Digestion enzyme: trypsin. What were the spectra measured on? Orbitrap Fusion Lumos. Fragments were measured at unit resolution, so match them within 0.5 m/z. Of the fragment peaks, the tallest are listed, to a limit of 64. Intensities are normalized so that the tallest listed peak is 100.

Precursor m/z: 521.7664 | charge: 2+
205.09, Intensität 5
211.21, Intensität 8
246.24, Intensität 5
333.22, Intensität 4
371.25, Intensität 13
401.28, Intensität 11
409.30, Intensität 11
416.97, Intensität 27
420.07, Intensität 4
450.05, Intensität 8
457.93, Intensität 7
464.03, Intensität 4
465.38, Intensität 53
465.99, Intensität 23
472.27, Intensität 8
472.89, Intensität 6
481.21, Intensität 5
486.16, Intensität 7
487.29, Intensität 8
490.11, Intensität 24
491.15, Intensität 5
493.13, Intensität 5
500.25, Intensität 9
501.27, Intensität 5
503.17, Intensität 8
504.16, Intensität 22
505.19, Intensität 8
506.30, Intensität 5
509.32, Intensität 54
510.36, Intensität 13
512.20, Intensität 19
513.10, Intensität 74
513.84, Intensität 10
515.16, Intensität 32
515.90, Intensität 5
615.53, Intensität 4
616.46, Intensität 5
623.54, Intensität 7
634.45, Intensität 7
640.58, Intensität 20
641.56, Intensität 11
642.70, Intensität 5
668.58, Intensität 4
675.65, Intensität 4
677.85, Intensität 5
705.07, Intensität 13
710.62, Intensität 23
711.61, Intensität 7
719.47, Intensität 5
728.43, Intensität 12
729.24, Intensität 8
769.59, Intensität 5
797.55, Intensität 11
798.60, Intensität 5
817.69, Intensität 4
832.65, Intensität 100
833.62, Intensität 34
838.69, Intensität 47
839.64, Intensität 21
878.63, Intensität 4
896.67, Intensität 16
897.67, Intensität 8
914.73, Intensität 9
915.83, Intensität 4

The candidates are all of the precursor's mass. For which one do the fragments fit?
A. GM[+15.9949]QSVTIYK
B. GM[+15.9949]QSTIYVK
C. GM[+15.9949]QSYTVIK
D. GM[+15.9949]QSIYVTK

B
Matched b and y fragment ions: 8 for A, 12 for B, 8 for C and 9 for D.

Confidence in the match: high, 99%
Ion assignments: 513.10 (prec-H2O++), 838.69 (y7), 710.62 (y6), 839.64 (y7 M+1), 896.67 (b8), 797.55 (b7), 409.30 (y3), 897.67 (b8 M+1), 623.54 (y5), 711.61 (y6 M+1), 634.45 (b6), 798.60 (b7 M+1), 616.46 (b6-H2O), 246.24 (y2), 420.07 (y7++), 333.22 (b3), 878.63 (b8-H2O)